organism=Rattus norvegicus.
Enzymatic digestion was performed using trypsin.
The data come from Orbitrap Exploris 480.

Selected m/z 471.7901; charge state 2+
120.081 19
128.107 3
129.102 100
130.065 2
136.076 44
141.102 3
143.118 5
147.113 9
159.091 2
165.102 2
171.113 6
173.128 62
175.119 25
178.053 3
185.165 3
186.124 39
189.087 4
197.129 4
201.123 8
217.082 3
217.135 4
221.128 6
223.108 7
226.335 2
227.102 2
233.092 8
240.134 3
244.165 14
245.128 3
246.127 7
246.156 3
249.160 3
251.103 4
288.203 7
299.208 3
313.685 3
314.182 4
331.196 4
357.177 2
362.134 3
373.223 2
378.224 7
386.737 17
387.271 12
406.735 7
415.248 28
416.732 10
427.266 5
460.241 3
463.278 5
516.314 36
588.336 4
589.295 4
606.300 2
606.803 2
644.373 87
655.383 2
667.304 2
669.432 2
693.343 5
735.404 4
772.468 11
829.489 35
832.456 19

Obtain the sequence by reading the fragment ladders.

Given a precursor m/z of 471.7901 and a charge of 2+, the neutral mass equals 941.566 Da.

The y series goes from the C-terminus, and its starting value is water plus a proton (19.018):
y1 175.119: +156.101 = R
y2 288.203: +113.084 = L/I
y3 387.271: +99.068 = V
y4 516.314: +129.043 = E
y5 644.373: +128.059 = Q
y6 772.468: +128.095 = K
y7 829.489: +57.021 = G
From the final y ion to the whole peptide (MH+): 113.08 = L/I

b ions read from the N-terminal end; the starting point is a proton (1.007):
b2 171.113: +170.106 = tentatively A + V, or G + L/I, order unknown
b3 299.208: +128.095 = K
b4 427.266: +128.058 = Q
b6 655.383: +228.117 = tentatively D + L/I, or E + V, order unknown
What is left from the last b ion to MH+ less water: 269.18 = tentatively L/I + R, order unknown

The matching sequence is LGKQEVIR, which has a calculated mass of 941.566 Da. Telling L from I takes more than these masses.

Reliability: very high, 99%
Interpreted peaks:
644.373 → y5
186.124 → internal GK
516.314 → y4
829.489 → y7
415.248 → y7++
175.119 → y1
386.737 → y6++
387.271 → y3
772.468 → y6
406.735 → y7-NH3++
288.203 → y2
378.224 → y6-NH3++
171.113 → b2
427.266 → b4
463.278 → parent-NH3++
143.118 → a2
314.182 → internal GKQ
299.208 → b3
313.685 → y5-H2O++
357.177 → internal QEV
655.383 → b6